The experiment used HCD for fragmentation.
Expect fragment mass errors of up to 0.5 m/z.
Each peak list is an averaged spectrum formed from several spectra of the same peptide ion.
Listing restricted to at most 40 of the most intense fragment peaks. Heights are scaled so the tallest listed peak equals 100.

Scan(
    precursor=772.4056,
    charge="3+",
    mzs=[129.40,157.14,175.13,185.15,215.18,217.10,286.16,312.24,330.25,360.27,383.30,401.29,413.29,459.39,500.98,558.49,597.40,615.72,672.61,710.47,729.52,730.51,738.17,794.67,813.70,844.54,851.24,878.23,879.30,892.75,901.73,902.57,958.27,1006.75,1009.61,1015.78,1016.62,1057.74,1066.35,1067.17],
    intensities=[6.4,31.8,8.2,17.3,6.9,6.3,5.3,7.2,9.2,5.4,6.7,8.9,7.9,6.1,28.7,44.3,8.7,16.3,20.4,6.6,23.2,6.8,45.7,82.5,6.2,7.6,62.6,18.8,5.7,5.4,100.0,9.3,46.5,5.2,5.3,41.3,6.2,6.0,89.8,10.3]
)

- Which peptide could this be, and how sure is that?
  ALTDLTILMLDDRDGGGVVGQR (prob. 99%)

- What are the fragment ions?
  157.14: a2 or y1-H2O, 175.13: y1, 185.15: b2, 360.27: y3, 383.30: b4-H2O, 401.29: b4, 459.39: y4, 500.98: y10^2+, 558.49: y5, 597.40: b6-H2O or y6-H2O, 672.61: y7 or y13^2+, 710.47: b7-H2O, 729.52: y8, 730.51: y8 M+1, 738.17: y14^2+, 794.67: y15^2+, 844.54: y9, 851.24: y16^2+ or b16^2+, 892.75: y17-H2O^2+, 901.73: y17^2+, 958.27: y18^2+, 1006.75: y19-H2O^2+, 1015.78: y19^2+, 1066.35: y20^2+